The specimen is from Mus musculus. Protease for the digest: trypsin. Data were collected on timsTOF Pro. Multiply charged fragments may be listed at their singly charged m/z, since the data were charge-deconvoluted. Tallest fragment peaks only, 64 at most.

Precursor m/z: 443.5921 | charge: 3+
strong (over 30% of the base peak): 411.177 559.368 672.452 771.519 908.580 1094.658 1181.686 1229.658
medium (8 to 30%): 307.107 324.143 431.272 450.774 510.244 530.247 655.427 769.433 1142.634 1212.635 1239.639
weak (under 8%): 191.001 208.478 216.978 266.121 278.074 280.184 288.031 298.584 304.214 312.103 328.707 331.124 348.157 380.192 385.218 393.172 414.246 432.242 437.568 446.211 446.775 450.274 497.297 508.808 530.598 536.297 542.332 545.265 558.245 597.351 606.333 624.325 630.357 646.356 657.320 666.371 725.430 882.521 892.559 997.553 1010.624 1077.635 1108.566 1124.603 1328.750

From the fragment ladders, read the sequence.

Precursor m/z = 443.5921, charge = 3+, neutral mass = 1327.754 Da.

y series, C-terminal end first, starting from the mass of water plus a proton (19.018):
y 431.272: +412.254 = a gap, not read here
y 559.368: +128.096 = K
y 672.452: +113.084 = L/I
y 771.519: +99.067 = V
y 908.580: +137.061 = H
y 1094.658: +186.078 = W
y 1181.686: +87.028 = S
MH+ minus the last y ion: 147.08 = F

Take a proton (1.007) as the start and read the b series from the N-terminus:
b 558.245: +557.238 = a gap, not read here
b 657.320: +99.075 = V

Partial sequence: FSWHVLK[412.254]. Leu and Ile weigh the same, so both are written L.

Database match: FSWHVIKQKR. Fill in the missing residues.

- QKR: calculated 412.255, observed 412.254
The whole peptide comes to 1327.751 Da, against 1327.754 measured.

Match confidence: 99%
Annotated peaks: y3 (431.27), y4 (559.37), y4^2 (280.18), y5 (672.45), y6 (771.52), y7 (908.58), y8 (1094.66), y9 (1181.69), b4 (558.25), b5 (657.32), y3-NH3 (414.25), y5-NH3 (655.43), y8-NH3 (1077.64), p (1328.75), internal WH (324.14), internal SWH (411.18), internal SWHV (510.24), internal WHVI (536.30)